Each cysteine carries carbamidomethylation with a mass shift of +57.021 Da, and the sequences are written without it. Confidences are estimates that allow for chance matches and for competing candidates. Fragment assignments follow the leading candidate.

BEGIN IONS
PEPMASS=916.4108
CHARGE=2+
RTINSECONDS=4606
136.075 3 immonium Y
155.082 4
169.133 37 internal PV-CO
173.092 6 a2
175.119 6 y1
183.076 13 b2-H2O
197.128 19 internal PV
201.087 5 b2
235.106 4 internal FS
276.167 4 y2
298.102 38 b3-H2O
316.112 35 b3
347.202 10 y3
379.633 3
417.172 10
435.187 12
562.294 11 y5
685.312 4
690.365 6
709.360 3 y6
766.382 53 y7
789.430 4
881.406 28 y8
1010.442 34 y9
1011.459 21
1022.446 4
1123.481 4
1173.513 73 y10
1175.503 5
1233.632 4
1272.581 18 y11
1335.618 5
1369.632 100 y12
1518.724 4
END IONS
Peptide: EADFPVYEN[+0.9840]GFSQATR
Match confidence: 99%
Runners-up: none found
Mods: deamidation on N9
Molecular formula: C81H114N20O29
Monoisotopic mass: 1830.8061 Da
Precursor error: +0.5 ppm
Backbone bonds with an ion: 13 of 15
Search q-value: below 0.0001
Observed mass: 1830.807 Da
Order taken from the database: E1-A2, S12-Q13

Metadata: Organism(s): Streptococcus mutans serotype C. Conditions of this sample: material: cytoplasmic membrane; medium: Terleckyj defined medium; genotype: srtA deletion. The digest was prepared with trypsin. Spectrometer: Q Exactive HF.